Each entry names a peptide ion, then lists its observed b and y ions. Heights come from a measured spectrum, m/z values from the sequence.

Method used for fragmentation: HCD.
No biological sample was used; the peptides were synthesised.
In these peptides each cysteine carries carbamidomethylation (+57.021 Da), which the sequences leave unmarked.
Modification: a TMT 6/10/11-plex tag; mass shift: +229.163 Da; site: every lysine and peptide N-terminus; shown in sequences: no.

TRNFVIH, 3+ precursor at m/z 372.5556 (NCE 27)
```text
156.077	100 (y1)
244.163	6 (b2^2)
269.161	9 (y2)
301.185	6 (b3^2)
368.229	3 (y3)
374.719	35 (b4^2)
393.224	4 (y6^2)
424.253	90 (b5^2)
480.795	73 (b6^2)
515.298	2 (y4)
748.430	3 (b4)
847.499	20 (b5)
```

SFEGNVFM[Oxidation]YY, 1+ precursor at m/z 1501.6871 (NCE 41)
```text
317.202	49 (b1)
345.145	2 (y2)
464.271	28 (b2)
593.313	48 (b3)
650.335	44 (b4)
764.378	100 (b5)
863.446	18 (b6)
1010.514	6 (b7)
```

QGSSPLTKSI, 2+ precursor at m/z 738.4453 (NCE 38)
```text
219.134	1 (y2)
358.229	100 (b1)
415.250	33 (b2)
444.292	2 (y6^2)
502.282	50 (b3)
576.392	38 (y3)
589.314	74 (b4)
629.382	75 (b8^2)
672.898	56 (b9^2)
677.440	46 (y4)
686.367	2 (b5)
790.524	8 (y5)
799.451	32 (b6)
887.576	73 (y6)
900.499	25 (b7)
974.608	24 (y7)
1061.640	10 (y8)
1118.662	53 (y9)
```

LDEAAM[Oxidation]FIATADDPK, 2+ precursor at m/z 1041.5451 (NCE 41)
```text
343.254	7 (b1)
376.276	13 (y1)
458.281	24 (b2)
473.328	100 (y2)
587.324	17 (b3)
588.355	5 (y3)
658.361	16 (b4)
729.398	16 (b5)
774.419	1 (y5)
876.433	2 (b6)
946.504	1 (y7)
1023.502	1 (b7)
```

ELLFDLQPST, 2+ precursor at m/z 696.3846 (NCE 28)
```text
207.098	7 (y2)
304.150	100 (y3)
359.213	2 (b1)
432.209	2 (y4)
472.297	3 (b2)
585.381	13 (b3)
732.449	8 (b4)
847.476	38 (b5)
960.560	21 (b6)
1088.619	87 (b7)
```

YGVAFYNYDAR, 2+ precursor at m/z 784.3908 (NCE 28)
```text
175.119	9 (y1)
246.156	100 (y2)
393.234	13 (b1)
450.255	4 (b2)
549.323	13 (b3)
620.361	13 (b4)
767.429	9 (b5)
801.353	4 (y6)
930.492	6 (b6)
948.421	4 (y7)
1019.458	9 (y8)
1044.535	5 (b7)
1118.526	3 (y9)
1175.548	10 (y10)
1207.599	4 (b8)
1322.625	51 (b9)
1393.663	4 (b10)
```

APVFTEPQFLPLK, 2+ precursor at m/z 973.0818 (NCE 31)
```text
301.207	44 (b1)
376.276	20 (y1)
497.328	16 (b3)
586.413	100 (y3)
644.397	16 (b4)
699.497	16 (y4)
745.445	12 (b5)
822.982	12 (y12^2)
874.487	52 (b6)
1071.676	48 (y7)
1246.667	12 (b9)
1301.767	4 (y9)
1359.751	16 (b10)
1448.835	4 (y10)
1644.956	8 (y12)
```

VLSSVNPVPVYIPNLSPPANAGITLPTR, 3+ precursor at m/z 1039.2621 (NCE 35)
```text
175.119	12 (y1)
329.239	10 (b1)
373.219	15 (y3)
442.323	8 (b2)
486.303	4 (y4)
529.355	5 (b3)
555.817	4 (y11^2)
587.351	8 (y5)
604.343	34 (y12^2)
616.387	19 (b4)
715.455	32 (b5)
757.457	6 (y7)
828.494	11 (y8)
829.498	100 (b6)
926.551	19 (b7)
942.537	6 (y9)
1013.574	4 (y10)
1025.619	72 (b8)
1110.627	12 (y11)
1207.679	70 (y12)
1221.740	7 (b10)
1294.711	32 (y13)
1384.804	12 (b11)
1407.795	5 (y14)
1497.888	7 (b12)
1618.891	63 (y16)
1895.039	4 (y18)
```

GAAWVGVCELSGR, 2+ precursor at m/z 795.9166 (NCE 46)
```text
175.119	41 (y1)
232.140	11 (y2)
287.192	55 (b1)
319.172	12 (y3)
358.229	73 (b2)
429.266	100 (b3)
432.257	24 (y4)
561.299	7 (y5)
615.345	81 (b4)
714.414	24 (b5)
721.330	5 (y6)
771.435	60 (b6)
820.398	3 (y7)
870.503	8 (b7)
877.420	11 (y8)
976.488	5 (y9)
1030.534	2 (b8)
1159.577	2 (b9)
1162.567	3 (y10)
1233.604	3 (y11)
```

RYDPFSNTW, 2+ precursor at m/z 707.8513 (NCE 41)
```text
205.097	21 (y1)
306.145	14 (y2)
381.211	9 (b4^2)
386.271	21 (b1)
454.745	11 (b5^2)
498.261	8 (b6^2)
549.335	9 (b2)
555.282	11 (b7^2)
664.362	100 (b3)
761.414	3 (b4)
908.483	5 (b5)
995.515	3 (b6)
1109.558	5 (b7)
```

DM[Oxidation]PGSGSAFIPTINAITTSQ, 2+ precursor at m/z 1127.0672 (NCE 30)
```text
147.076	7 (y1)
234.108	13 (y2)
335.156	4 (y3)
345.197	11 (b1)
436.204	12 (y4)
492.233	5 (b2)
549.288	4 (y5)
733.339	2 (b5)
734.368	3 (y7)
790.360	2 (b6)
877.392	3 (b7)
948.429	9 (b8)
1045.552	19 (y10)
1095.498	31 (b9)
1158.636	3 (y11)
1208.582	100 (b10)
1406.682	3 (b12)
1519.766	6 (b13)
1520.796	3 (y15)
1704.846	3 (b15)
1817.931	3 (b16)
```

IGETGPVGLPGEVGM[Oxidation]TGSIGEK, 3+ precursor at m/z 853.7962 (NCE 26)
```text
376.276	15 (y1)
460.766	4 (y7^2)
505.318	8 (y2)
562.340	65 (y3)
675.424	12 (y4)
687.387	4 (b5)
753.887	81 (y13^2)
762.456	8 (y5)
819.477	23 (y6)
838.940	4 (y15^2)
883.509	19 (b7)
920.525	12 (y7)
940.530	23 (b8)
1053.614	100 (b9)
1124.582	15 (y9)
1336.731	8 (b12)
1435.799	8 (b13)
1506.767	8 (y13)
```

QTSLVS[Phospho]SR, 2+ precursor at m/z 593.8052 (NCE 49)
```text
175.119	100 (y1)
262.151	18 (y2)
321.155	10 (y5^2)
358.229	38 (b1)
459.276	33 (b2)
546.308	63 (b3)
659.393	22 (b4)
```

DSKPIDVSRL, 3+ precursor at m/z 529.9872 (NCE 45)
```text
132.102	5 (y1)
288.203	5 (y2)
345.197	39 (b1)
375.235	5 (y3)
395.247	48 (b3^2)
432.229	11 (b2)
443.774	5 (b4^2)
474.303	49 (y4)
500.316	10 (b5^2)
557.829	100 (b6^2)
578.866	1 (y8^2)
589.330	7 (y5)
607.363	8 (b7^2)
622.382	7 (y9^2)
650.879	10 (b8^2)
702.414	2 (y6)
799.467	9 (y7)
```